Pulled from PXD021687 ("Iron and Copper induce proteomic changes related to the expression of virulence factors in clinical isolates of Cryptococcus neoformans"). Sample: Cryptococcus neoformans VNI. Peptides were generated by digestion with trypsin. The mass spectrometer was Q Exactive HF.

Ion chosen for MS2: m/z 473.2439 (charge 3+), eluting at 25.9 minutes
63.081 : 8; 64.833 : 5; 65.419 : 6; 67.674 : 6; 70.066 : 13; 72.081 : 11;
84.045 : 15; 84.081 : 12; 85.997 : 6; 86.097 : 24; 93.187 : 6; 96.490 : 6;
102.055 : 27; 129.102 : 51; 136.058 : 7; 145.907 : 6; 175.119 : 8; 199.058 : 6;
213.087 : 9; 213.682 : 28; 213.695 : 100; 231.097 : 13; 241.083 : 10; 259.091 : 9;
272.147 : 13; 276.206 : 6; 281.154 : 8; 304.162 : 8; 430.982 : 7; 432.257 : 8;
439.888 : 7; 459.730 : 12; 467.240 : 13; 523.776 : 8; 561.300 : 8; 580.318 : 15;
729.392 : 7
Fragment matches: 175.119 -> y1 +R; 304.162 -> y2 +E; 432.257 -> y3 +K; 561.300 -> y4 +E; 281.154 -> y4^2; 459.730 -> y7^2 +LDE; 523.776 -> y8^2 +K; 580.318 -> y9^2 +L; 259.091 -> b2 +EE; 272.147 -> y4-18^2; 241.083 -> b2-18; 102.055 -> a1; 231.097 -> a2; 467.240 -> prec-18^3; 84.045 -> Imm-E-18; 84.081 -> Imm-K-17; 86.097 -> Imm-L/I
Peptide: EELKLDEEKER
Confidence: near certain, 99%
Not ruled out: nothing close
Modified residues: none | Molecular formula: C59H100N16O24 | Calculated monoisotopic mass: 1416.7096 Da | Mass error: +0.2 ppm | Matched intensity: 41% | Backbone bonds with an ion: 7 of 10 | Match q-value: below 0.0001 | Source protein: Aminopeptidase 2 (CNAG_04009, J9VLP9) | Residues: 157-167 | Organism: Cryptococcus neoformans | Measured neutral mass: 1416.710 Da